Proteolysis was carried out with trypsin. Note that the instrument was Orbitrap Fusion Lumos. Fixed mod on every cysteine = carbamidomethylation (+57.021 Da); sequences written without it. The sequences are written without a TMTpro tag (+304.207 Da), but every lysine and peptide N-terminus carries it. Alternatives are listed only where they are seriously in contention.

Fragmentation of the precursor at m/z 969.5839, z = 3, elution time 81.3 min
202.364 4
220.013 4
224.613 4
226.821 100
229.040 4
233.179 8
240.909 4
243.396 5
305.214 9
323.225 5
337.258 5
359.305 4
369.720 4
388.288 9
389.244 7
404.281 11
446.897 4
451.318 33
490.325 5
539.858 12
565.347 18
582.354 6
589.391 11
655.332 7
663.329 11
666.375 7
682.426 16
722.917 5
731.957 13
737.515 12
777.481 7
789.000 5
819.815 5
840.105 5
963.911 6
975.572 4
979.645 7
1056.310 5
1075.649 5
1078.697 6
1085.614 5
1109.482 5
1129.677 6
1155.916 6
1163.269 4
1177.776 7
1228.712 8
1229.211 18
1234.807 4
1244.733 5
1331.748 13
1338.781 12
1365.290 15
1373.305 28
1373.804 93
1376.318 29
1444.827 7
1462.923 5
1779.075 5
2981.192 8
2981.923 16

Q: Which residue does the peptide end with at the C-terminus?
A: Lysine, symbol K.

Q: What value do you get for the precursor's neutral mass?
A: 2905.730 Da, i.e. (m/z − 1.00728) × 3.

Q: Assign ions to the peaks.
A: y1 +K (451.318), y4 +KMD (1129.677), y4++ (565.347), y6 +SD (1331.748), y6++ (666.375), y7 +I (1444.827), y7++ (722.917), y14++ (1085.614), b1 +K (737.515), b3 +IE (979.645), b3++ (490.325), b4++ +V (539.858), b5 +V (1177.776), b5++ (589.391), b6 +G (1234.807), b7++ +E (682.426), b8++ +V (731.957), b14++ (1228.712), parent-NH3+++ (963.911), whole tag (305.214), b14++ M+1 (1229.211)

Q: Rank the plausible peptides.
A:
#1 KIEVVGEVISDKMDK (99%)

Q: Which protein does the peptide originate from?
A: Small ribosomal subunit protein uS17 (rpsQ, Q6MJ23), residues 10 to 24.

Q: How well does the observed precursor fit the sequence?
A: The m/z calculates to 969.5841, so the error is -0.2 ppm.